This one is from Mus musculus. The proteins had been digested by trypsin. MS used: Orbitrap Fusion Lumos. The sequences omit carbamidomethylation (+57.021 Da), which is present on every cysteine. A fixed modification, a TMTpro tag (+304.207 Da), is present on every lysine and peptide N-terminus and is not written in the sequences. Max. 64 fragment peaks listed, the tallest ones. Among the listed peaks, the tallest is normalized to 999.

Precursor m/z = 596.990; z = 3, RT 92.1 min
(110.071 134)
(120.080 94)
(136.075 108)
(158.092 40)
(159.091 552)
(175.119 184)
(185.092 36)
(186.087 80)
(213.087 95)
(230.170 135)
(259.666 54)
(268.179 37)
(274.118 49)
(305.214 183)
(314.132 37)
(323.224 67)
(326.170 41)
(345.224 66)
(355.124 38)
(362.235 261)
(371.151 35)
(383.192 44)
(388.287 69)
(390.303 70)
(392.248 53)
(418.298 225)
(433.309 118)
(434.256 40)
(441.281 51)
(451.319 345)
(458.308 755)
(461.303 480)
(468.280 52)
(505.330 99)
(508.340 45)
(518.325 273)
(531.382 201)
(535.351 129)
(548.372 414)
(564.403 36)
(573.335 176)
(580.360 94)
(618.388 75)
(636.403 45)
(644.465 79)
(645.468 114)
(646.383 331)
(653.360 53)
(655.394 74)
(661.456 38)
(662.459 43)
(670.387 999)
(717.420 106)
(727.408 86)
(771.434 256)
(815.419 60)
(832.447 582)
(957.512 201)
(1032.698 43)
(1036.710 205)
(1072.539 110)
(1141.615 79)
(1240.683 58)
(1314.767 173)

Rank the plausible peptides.
GVGQADWTPDLGLR (near certain)

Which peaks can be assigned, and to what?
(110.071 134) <?>
(120.080 94) <?>
(136.075 108) <?>
(158.092 40) <y_1-17>
(159.091 552) <imm(W)>
(175.119 184) <y_1>
(185.092 36) <int(PD-28)>
(186.087 80) <int(GQ)>
(213.087 95) <int(PD)>
(230.170 135) <?>
(259.666 54) <?>
(268.179 37) <?>
(274.118 49) <?>
(305.214 183) <tag ion>
(314.132 37) <int(TPD)>
(323.224 67) <?>
(326.170 41) <int(PDL)>
(345.224 66) <y_3>
(355.124 38) <?>
(362.235 261) <b_1>
(371.151 35) <?>
(383.192 44) <int(PDLG)>
(388.287 69) <?>
(390.303 70) <?>
(392.248 53) <?>
(418.298 225) <?>
(433.309 118) <a_2>
(434.256 40) <?>
(441.281 51) <y_4-17>
(451.319 345) <?>
(458.308 755) <y_4>
(461.303 480) <b_2>
(468.280 52) <?>
(505.330 99) <?>
(508.340 45) <?>
(518.325 273) <b_3>
(531.382 201) <?>
(535.351 129) <?>
(548.372 414) <?>
(564.403 36) <?>
(573.335 176) <y_5>
(580.360 94) <?>
(618.388 75) <a_4>
(636.403 45) <?>
(644.465 79) <?>
(645.468 114) <?>
(646.383 331) <b_4>
(653.360 53) <y_6-17>
(655.394 74) <?>
(661.456 38) <?>
(662.459 43) <?>
(670.387 999) <y_6>
(717.420 106) <b_5>
(727.408 86) <?>
(771.434 256) <y_7>
(815.419 60) <b_6-17>
(832.447 582) <b_6>
(957.512 201) <y_8>
(1032.698 43) <?>
(1036.710 205) <?>
(1072.539 110) <y_9>
(1141.615 79) <?>
(1240.683 58) <?>
(1314.767 173) <?>